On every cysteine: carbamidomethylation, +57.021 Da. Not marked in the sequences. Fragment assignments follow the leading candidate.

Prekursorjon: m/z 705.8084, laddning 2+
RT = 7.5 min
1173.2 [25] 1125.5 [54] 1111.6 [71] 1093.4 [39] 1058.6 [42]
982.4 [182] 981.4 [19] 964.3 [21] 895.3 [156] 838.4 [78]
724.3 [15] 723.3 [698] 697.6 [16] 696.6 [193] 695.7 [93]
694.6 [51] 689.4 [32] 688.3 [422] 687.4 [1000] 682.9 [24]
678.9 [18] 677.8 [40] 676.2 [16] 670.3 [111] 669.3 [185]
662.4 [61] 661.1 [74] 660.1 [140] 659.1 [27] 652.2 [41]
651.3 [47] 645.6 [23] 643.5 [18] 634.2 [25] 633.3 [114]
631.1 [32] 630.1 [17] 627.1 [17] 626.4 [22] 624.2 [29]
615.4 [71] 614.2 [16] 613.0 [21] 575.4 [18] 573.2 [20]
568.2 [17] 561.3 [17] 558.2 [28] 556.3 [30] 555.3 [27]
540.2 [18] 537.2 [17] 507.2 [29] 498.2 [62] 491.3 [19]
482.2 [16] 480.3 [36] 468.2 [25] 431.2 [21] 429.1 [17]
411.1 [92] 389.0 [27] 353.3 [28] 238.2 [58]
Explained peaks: [(238.2, "y2+"), (468.2, "y4+"), (626.4, "y6+"), (723.3, "y7+"), (838.4, "y8+"), (895.3, "y9+"), (982.4, "y10+"), (1111.6, "y11+"), (573.2, "b6+"), (1058.6, "b11+"), (964.3, "y10-H2O+"), (1093.4, "y11-H2O+"), (411.1, "b4-H2O+"), (498.2, "b5-H2O+"), (555.3, "b6-H2O+"), (696.6, "prec-H2O++"), (724.3, "y7+ 13C")]
Peptide call: EGIESGDPGTDDGR[Label:13C(6)] (0.99)
Modified residues: a heavy SILAC label on R14 | Share of listed intensity explained: 36% | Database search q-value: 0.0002 | From protein: Aspartyl/asparaginyl beta-hydroxylase (Asph, Q8BSY0) | Order not fixed by the main ion series: E1-I3, G9-T10, G13-R14

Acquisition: Origin (species): Mus musculus. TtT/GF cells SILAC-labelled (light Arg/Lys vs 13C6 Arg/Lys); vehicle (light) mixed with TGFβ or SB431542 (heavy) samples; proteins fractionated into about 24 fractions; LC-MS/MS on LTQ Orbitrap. Experimental condition: strain: TtT/GF; material: cultured cells; silac mix: vehicle (light) and TGFβ (heavy); fraction: fraction 1. Digestion enzyme: trypsin. Acquisition instrument: LTQ Orbitrap. Fragment tolerance: 0.5 m/z.